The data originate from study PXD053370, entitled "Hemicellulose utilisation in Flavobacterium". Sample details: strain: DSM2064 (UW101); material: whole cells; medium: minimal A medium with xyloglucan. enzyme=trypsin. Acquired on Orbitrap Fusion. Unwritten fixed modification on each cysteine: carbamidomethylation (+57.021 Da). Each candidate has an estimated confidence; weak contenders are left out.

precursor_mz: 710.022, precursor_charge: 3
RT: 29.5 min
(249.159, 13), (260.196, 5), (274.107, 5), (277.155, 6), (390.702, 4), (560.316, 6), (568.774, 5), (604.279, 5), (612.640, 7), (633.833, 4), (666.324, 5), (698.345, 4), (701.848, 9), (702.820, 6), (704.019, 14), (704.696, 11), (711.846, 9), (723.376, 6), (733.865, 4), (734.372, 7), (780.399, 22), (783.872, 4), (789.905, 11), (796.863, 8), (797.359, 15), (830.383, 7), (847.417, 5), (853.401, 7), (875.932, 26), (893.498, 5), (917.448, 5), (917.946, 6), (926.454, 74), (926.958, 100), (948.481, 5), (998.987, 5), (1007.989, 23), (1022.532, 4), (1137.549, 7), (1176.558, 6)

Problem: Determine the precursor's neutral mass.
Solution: With 1.00728 as the proton mass, (m/z − 1.00728) × 3 = 2127.044 Da.

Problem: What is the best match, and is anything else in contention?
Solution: LYTGDLAEKDELGYYHIK (99%)

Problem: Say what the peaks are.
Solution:
mz,ion
249.159,a2
260.196,y2
277.155,b2
390.702,y6++
560.316,y4
666.324,b12-NH3++
704.019,precursor-H2O+++
723.376,y5
734.372,b7
780.399,y6
789.905,y13++
847.417,y14++
875.932,y15++
893.498,y7
917.448,y16-H2O++
917.946,y16-NH3++
926.454,y16++
926.958,y16++ isotope
998.987,y17-H2O++
1007.989,y17++
1022.532,y8
1137.549,y9

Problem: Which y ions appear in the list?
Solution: y2, y4, y5, y6, y7, y8, y9, y13, y14, y15, y16 and y17.

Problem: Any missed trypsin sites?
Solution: The chain stayed uncut after K9, which makes 1.